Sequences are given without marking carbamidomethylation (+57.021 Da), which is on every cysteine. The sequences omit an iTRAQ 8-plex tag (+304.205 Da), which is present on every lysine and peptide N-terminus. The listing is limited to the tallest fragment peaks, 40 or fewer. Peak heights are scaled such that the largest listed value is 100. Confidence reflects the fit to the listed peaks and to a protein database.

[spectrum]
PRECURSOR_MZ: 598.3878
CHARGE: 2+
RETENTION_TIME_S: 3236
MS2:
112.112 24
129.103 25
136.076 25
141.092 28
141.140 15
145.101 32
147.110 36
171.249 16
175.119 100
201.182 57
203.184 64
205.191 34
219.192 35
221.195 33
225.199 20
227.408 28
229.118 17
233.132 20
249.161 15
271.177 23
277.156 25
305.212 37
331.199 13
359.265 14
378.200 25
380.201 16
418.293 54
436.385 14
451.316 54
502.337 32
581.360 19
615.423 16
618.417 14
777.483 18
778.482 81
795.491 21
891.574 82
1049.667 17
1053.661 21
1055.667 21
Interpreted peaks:
- 175.119: y1
- 502.337: y4
- 615.423: y5
- 778.482: y6
- 418.293: b1
- 581.360: b2
- 795.491: b4
- 271.177: y2-17
- 777.483: b4-18
- 378.200: internal YLT
- 136.076: imm(Y)
- 305.212: whole tag
Putative peptide: IYLTLLR
How sure: toss-up, 50%
Also possible: LYITLIR [toss-up, 50%]

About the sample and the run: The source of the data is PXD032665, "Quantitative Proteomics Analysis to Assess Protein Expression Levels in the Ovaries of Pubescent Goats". Organism: Capra hircus. Peptides were generated by digestion with trypsin. Which instrument? Q Exactive HF.